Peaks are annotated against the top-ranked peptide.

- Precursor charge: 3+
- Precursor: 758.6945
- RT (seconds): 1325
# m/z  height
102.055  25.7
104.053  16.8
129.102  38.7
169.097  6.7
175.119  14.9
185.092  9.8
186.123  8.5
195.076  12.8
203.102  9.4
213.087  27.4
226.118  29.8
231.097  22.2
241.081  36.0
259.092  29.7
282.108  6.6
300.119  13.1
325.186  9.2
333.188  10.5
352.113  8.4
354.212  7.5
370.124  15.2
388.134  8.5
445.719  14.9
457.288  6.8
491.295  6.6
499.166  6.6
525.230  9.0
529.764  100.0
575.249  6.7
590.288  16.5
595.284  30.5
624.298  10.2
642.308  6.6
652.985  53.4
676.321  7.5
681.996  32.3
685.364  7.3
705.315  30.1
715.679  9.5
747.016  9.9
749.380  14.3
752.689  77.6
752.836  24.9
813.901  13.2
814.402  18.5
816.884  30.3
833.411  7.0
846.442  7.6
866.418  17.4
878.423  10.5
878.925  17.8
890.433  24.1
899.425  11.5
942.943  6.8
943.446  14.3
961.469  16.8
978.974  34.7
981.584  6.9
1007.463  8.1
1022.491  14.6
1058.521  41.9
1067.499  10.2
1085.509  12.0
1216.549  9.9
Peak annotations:
  175.119 y1 +R
  333.188 y3 +AS
  590.288 y5 +QE
  705.315 y6 +D
  833.411 y7 +K
  890.433 y8 +G
  445.719 y8++
  961.469 y9 +A
  1058.521 y10 +P
  529.764 y10++
  595.284 y11++ +M
  752.836 y14++ +GEE
  816.884 y15++ +K
  866.418 y16++ +V
  978.974 y18++ +PQ
  652.985 y18+++
  1022.491 y19++ +S
  681.996 y19+++
  715.679 y20+++ +T
  231.097 b2 +ET
  642.308 b6
  1085.509 b10
  1216.549 b11 +M
  213.087 b2-H2O
  300.119 b3-H2O
  525.230 b5-H2O
  624.298 b6-H2O
  1067.499 b10-H2O
  102.055 a1
  203.102 a2
  752.689 precursor-H2O+++
  169.097 int(PA)
  185.092 int(SP)
  186.123 int(KG)
  226.118 int(PQ)
  241.081 int(EE-H2O)
  259.092 int(EE)
  325.186 int(PQV)
  354.212 int(PAGK)
  104.053 imm(M)
Call: ETSPQVKGEEMPAGKDQEASR
Assignment confidence: 99%
Chemical formula: C92H152N28O37S
Precursor error: +1.0 ppm
Bond coverage: 15 of 20
Protein match: RNA exonuclease 4 (REXO4, Q9GZR2)
Protein's organism: Homo sapiens
Stretches of unproven order: P4-Q5, G8-E10, Q17-E18, A19-S20

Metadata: Species of origin: Homo sapiens. The proteins had been digested by trypsin. Fragmentation | HCD.